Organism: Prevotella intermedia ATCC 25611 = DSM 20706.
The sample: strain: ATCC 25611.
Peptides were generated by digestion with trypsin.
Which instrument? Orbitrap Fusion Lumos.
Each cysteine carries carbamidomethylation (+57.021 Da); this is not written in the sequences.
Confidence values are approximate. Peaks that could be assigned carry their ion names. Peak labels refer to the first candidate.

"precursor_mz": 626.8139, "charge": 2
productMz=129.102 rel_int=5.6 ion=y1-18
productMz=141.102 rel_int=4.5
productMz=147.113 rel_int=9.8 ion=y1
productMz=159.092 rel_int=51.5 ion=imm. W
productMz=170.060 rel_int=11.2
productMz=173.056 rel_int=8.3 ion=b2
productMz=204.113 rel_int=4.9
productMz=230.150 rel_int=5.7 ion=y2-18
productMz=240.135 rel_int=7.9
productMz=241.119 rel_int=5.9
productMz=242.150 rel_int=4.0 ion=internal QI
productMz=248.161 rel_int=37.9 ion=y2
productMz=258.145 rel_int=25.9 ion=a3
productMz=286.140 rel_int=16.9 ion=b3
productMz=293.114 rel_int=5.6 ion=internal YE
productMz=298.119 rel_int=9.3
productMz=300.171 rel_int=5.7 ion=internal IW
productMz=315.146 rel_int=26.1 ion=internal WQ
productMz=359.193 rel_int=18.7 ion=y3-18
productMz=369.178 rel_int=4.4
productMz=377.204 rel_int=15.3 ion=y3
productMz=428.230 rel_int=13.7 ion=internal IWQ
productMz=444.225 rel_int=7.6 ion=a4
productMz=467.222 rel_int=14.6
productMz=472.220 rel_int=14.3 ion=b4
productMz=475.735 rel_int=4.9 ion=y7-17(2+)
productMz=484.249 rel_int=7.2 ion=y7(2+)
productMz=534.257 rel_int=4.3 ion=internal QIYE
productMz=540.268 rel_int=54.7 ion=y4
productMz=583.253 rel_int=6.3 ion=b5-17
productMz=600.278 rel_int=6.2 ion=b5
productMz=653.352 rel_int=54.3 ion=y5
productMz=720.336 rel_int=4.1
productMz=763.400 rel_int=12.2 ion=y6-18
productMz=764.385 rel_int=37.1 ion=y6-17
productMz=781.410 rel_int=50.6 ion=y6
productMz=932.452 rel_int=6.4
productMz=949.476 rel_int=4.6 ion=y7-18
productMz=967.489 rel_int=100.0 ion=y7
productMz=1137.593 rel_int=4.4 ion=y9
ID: N(+0.98)GIWQIYETK
Estimated confidence: 0.99
Monoisotopic mass: 1251.6136 Da
Share of listed intensity explained: 89%
Backbone bonds with an ion: 9 of 9
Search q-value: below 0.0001
Precursor neutral mass: 1251.613 Da
Order not shown by the fragments: none